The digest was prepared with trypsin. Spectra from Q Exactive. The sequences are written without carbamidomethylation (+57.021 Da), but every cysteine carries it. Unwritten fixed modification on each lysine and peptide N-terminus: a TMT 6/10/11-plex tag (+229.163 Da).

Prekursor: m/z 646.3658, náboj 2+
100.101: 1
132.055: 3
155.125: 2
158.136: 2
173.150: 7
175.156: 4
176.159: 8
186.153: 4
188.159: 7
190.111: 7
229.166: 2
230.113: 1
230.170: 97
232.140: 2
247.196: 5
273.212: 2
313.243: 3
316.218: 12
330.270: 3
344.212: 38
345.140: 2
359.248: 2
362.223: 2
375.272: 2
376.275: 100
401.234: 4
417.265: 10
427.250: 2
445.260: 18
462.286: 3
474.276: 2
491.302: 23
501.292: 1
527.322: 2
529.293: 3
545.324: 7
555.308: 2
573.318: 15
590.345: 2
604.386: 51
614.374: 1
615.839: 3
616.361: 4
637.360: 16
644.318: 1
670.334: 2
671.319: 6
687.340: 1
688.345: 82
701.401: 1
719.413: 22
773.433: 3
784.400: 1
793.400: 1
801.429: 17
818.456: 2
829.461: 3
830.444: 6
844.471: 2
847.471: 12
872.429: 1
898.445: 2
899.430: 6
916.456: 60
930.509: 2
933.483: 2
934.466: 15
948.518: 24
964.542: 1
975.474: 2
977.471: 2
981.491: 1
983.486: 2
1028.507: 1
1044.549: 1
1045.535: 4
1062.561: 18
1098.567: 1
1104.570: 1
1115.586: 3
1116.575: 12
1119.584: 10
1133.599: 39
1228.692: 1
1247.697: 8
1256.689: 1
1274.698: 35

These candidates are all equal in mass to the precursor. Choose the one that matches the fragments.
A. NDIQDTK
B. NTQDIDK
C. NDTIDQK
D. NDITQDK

Which one? B, NTQDIDK.

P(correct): 99%
Interpreted peaks: 230.113 [int TQ]; 230.170 [tag ion]; 316.218 [a1]; 344.212 [b1]; 345.140 [int TQD]; 359.248 [y1-NH3]; 376.275 [y1]; 417.265 [a2]; 427.250 [b2-H2O]; 445.260 [b2]; 474.276 [y2-NH3]; 491.302 [y2]; 545.324 [a3]; 555.308 [b3-H2O]; 573.318 [b3]; 604.386 [y3]; 637.360 [precursor-H2O^2]; 670.334 [b4-H2O]; 671.319 [b4-NH3]; 688.345 [b4]; 701.401 [y4-H2O]; 719.413 [y4]; 773.433 [a5]; 784.400 [b5-NH3]; 801.429 [b5]; 829.461 [y5-H2O]; 830.444 [y5-NH3]; 847.471 [y5]; 898.445 [b6-H2O]; 899.430 [b6-NH3]; 916.456 [b6]; 930.509 [y6-H2O]; 948.518 [y6]